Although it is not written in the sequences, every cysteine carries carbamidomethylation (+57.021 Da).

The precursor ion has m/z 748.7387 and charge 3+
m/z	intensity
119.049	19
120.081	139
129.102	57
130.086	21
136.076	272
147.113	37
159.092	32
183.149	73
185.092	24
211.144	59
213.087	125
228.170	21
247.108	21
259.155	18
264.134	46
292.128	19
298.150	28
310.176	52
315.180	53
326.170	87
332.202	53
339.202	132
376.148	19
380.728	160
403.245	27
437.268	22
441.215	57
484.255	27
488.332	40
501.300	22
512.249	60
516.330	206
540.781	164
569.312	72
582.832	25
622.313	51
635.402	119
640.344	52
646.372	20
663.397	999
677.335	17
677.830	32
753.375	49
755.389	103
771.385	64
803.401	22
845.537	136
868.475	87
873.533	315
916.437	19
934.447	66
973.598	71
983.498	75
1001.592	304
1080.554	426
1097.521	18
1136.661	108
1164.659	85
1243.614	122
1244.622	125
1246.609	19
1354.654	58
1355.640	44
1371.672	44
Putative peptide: RFVIFPIQYPDIWKMYK
Conf.: 99%
Modifications: none
Formula: C112H162N24O23S
Error: -1.0 ppm
Matched intensity: 94%
Bonds covered: 14 of 16
Protein match: Ribonucleoside-diphosphate reductase subunit M2 B (RRM2B, Q7LG56)
Position in protein: 41-57
Neutral mass: 2243.194 Da
Order not shown by the fragments: R1-V3
Annotation: 663.397: b5, 1080.554: y8, 873.533: b7, 1001.592: b8, 136.076: imm Y, 516.330: b4, 540.781: y8++, 380.728: b6++, 120.081: imm F, 845.537: a7, 339.202: internal-PIQ, 213.087: internal-PD, 1244.622: y9 M+1, 1243.614: y9, 635.402: a5, 1136.661: a9, 755.389: y5, 326.170: internal-PDI, 868.475: y6, 1164.659: b9, 983.498: y7, 183.149: internal-PI-CO, 569.312: y4, 973.598: a8, 771.385: internal-PDIWKM, 512.249: internal-PDIW, 211.144: internal-PI, 1354.654: y10-NH3, 129.102: y1-H2O, 441.215: y3, 315.180: internal-WK, 332.202: b5++, 310.176: y2, 640.344: internal-PDIWK, 622.313: y9++, 264.134: internal-QY-CO, 1371.672: y10, 488.332: a4, 147.113: y1, 159.092: imm W, 677.830: y10-NH3++, 403.245: b3, 582.832: b9++, 185.092: internal-PD-CO, 501.300: b8++, 437.268: b7++, 130.086: y1-NH3, 646.372: b5-NH3, 376.148: internal-YPD, 292.128: internal-QY, 677.335: y10-H2O++

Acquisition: The sample analysed here came from Homo sapiens. The proteins were cleaved with trypsin. MS2 fragmentation method: HCD.